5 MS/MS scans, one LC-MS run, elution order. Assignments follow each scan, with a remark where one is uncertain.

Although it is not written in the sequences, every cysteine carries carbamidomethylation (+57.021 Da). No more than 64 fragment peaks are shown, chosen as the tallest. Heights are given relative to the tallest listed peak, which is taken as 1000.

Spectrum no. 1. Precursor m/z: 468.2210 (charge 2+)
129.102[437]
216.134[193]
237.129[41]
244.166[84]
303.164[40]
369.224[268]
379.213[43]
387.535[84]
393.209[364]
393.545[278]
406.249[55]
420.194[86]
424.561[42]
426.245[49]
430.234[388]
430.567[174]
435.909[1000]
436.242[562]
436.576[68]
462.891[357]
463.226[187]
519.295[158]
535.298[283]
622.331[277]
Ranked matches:
- KSSS[Phospho]PPPR | 0.45
Fragment ions: 369.224 = y3 | 216.134 = b2 | 303.164 = b3 | 535.298 = y5-H3PO4 | 622.331 = y6-H3PO4

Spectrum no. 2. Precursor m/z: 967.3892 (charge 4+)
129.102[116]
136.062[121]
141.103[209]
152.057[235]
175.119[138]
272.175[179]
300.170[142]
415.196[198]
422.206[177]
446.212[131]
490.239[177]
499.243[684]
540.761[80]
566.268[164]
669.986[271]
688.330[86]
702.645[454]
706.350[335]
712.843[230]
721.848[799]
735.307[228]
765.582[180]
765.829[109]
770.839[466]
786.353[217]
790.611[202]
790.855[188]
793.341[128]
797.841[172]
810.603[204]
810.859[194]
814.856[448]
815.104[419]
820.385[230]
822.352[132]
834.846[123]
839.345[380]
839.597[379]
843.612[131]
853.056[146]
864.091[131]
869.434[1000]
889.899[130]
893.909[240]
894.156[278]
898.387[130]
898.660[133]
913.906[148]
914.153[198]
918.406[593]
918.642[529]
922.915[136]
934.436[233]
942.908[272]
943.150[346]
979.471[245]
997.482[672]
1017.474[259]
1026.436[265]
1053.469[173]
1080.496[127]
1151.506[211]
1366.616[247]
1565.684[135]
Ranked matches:
- IWDPTPSHT[Phospho]PAGAAT[Phospho]PGRGDT[Phospho]PGHAT[Phospho]PGHGGATSSAR | 0.30
- IWDPT[Phospho]PSHTPAGAAT[Phospho]PGRGDT[Phospho]PGHAT[Phospho]PGHGGATSSAR | 0.25
- IWDPTPS[Phospho]HTPAGAAT[Phospho]PGRGDT[Phospho]PGHAT[Phospho]PGHGGATSSAR | 0.15
- IWDPT[Phospho]PSHT[Phospho]PAGAATPGRGDT[Phospho]PGHAT[Phospho]PGHGGATSSAR | 0.05
Fragment ions for the leading candidate: 175.119 = y1 | 706.350 = y8 | 422.206 = y9 2+ | 997.482 = y11 | 499.243 = y11 2+ | 770.839 = y16 2+ | 735.307 = y22 3+ | 300.170 = b2 | 415.196 = b3 | 934.436 = b8 | 688.330 = y8-H2O | 979.471 = y11-H2O | 490.239 = y11-H2O 2+ | 540.761 = y12-H3PO4 2+ | 721.848 = y16-H3PO4 2+ | 898.387 = y19-H3PO4 2+ | 1053.469 = y22-H3PO4 2+ | 1017.474 = b9-H3PO4 | 1565.684 = b15-H3PO4 | 272.175 = a2 | 942.908 = precursor-H3PO4 4+

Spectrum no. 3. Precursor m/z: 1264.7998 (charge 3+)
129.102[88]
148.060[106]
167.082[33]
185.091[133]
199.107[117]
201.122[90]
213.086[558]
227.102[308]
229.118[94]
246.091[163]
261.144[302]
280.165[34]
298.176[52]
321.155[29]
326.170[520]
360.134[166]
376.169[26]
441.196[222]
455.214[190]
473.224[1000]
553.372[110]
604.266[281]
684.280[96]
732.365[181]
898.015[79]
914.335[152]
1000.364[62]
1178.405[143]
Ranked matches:
- MNNMGGDEDVDLPEVDGADDDSQDS[Phospho]DDEKMPDLE | 0.50
- MNNMGGDEDVDLPEVDGADDDS[Phospho]QDSDDEKMPDLE | 0.35
Fragment ions for the leading candidate: 148.060 = y1 | 261.144 = y2 | 376.169 = y3 | 473.224 = y4 | 604.266 = y5 | 732.365 = y6 | 246.091 = b2 | 360.134 = b3 | 1178.405 = b11 | 455.214 = y4-H2O | 185.091 = int. PD-CO | 199.107 = int. PE-CO | 201.122 = int. DL-CO | 213.086 = int. PD | 227.102 = int. PE | 229.118 = int. DL | 326.170 = int. DLP | 441.196 = int. PEVD

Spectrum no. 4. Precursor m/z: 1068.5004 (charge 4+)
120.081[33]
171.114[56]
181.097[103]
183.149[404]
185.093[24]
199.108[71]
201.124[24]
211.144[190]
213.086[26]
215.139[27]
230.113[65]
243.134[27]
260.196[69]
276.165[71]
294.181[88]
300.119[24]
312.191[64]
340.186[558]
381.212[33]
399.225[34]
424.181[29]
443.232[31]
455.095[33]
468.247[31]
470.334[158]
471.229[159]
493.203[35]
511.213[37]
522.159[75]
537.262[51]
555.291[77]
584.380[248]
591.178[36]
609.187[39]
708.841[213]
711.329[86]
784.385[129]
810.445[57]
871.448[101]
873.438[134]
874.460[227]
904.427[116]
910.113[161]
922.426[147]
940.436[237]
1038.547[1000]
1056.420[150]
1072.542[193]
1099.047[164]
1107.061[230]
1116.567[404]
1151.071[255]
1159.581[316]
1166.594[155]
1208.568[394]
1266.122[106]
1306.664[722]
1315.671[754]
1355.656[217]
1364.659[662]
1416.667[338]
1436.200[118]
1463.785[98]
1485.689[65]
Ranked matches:
- SSS[Phospho]PTSSLTQPIEM[Oxidation]PTLSSS[Phospho]PTEERPTVGPGQQDNPLLK with an M+1 precursor | 0.45
- SS[Phospho]SPTSSLTQPIEM[Oxidation]PTLSSS[Phospho]PTEERPTVGPGQQDNPLLK with an M+1 precursor | 0.10
- S[Phospho]SSPTSSLTQPIEM[Oxidation]PTLSSS[Phospho]PTEERPTVGPGQQDNPLLK with an M+1 precursor | 0.10
Fragment ions for the leading candidate: 260.196 = y2 | 470.334 = y4 | 584.380 = y5 | 555.291 = y10 2+ | 1463.785 = y14 | 810.445 = y15 2+ | 1038.547 = y19 2+ | 1364.659 = y25 2+ | 910.113 = y25 3+ | 1056.420 = b10 | 1116.567 = y21-H3PO4 2+ | 1315.671 = y25-H3PO4 2+ | 1355.656 = y25-H2O 2+ | 522.159 = b5-H2O | 609.187 = b6-H2O | 294.181 = int. PTL-H2O | 312.191 = int. PTL | 340.186 = int. PIE | 399.225 = int. PTLS | 468.247 = int. QPIE

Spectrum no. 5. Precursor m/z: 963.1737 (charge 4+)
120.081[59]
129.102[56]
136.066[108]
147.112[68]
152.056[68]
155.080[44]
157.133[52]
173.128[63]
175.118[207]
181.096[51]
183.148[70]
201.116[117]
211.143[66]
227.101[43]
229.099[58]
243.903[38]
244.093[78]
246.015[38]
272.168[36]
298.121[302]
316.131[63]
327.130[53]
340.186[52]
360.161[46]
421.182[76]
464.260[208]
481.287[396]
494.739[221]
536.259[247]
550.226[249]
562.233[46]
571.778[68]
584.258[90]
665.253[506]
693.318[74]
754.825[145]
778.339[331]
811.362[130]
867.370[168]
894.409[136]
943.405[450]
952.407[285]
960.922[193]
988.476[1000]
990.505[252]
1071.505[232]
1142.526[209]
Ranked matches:
- QRLT[Phospho]PRPSPS[Phospho]PMIESTPMSIAGDAT[Phospho]PLLDEMDR | 0.35
- QRLT[Phospho]PRPS[Phospho]PSPMIESTPMSIAGDAT[Phospho]PLLDEMDR | 0.30
- QRLTPRPS[Phospho]PS[Phospho]PMIESTPMSIAGDAT[Phospho]PLLDEMDR | 0.05
Fragment ions for the leading candidate: 175.118 = y1 | 421.182 = y3 | 550.226 = y4 | 665.253 = y5 | 778.339 = y6 | 988.476 = y8 | 494.739 = y8 2+ | 754.825 = b12 2+ | 811.362 = b13 2+ | 584.258 = b14 3+ | 894.409 = b24 3+ | 1071.505 = y9-H3PO4 | 536.259 = y9-H3PO4 2+ | 1142.526 = y10-H3PO4 | 571.778 = y10-H3PO4 2+ | 693.318 = y13-H3PO4 2+ | 481.287 = b4-H3PO4 | 562.233 = b4-NH3 | 867.370 = b14-NH3 2+ | 960.922 = b16-H2O 2+ | 183.148 = int. PL-CO | 211.143 = int. PL | 229.099 = int. PM | 244.093 = int. AGD | 298.121 = int. PMS-H2O | 316.131 = int. PMS

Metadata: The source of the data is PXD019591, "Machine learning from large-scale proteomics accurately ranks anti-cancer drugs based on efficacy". The origin of the sample is Homo sapiens. Sample details: material: cancer cell line. The digestion used trypsin. The mass spectrometer was Q Exactive Plus.